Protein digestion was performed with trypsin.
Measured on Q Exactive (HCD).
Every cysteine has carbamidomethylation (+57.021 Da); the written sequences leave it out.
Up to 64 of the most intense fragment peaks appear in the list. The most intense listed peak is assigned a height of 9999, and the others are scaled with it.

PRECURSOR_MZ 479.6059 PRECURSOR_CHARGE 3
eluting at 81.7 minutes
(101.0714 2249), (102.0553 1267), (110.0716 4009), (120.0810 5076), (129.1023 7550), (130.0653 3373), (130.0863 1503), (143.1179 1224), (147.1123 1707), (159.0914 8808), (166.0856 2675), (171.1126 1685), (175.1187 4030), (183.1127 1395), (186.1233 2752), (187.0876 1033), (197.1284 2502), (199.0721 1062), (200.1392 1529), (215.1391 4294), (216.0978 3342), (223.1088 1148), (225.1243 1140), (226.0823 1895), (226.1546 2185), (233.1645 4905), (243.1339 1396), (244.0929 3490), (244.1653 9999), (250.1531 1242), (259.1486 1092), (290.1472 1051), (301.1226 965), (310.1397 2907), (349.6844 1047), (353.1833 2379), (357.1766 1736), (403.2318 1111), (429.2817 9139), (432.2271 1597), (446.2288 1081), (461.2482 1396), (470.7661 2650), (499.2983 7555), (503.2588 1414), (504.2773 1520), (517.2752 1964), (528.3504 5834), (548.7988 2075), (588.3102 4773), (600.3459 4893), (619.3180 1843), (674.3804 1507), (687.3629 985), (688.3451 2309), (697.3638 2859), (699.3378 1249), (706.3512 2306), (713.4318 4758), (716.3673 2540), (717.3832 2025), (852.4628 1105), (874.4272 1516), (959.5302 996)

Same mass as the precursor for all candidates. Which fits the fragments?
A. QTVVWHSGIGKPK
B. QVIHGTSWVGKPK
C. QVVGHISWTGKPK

B

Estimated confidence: 0.99
Assignments:
244.1653,y2
429.2817,y4
159.0914,W immonium
129.1023,y1-H2O
528.3504,y5
110.0716,H immonium
353.1833,b7-H2O^2
706.3512,b7-NH3
101.0714,a1
226.1546,y2-H2O
548.7988,y10^2
619.3180,b6-NH3
147.1123,y1
200.1392,a2
130.0863,y1-NH3
461.2482,b4-NH3
259.1486,b5-H2O^2
446.2288,b8-H2O^2
959.5302,y9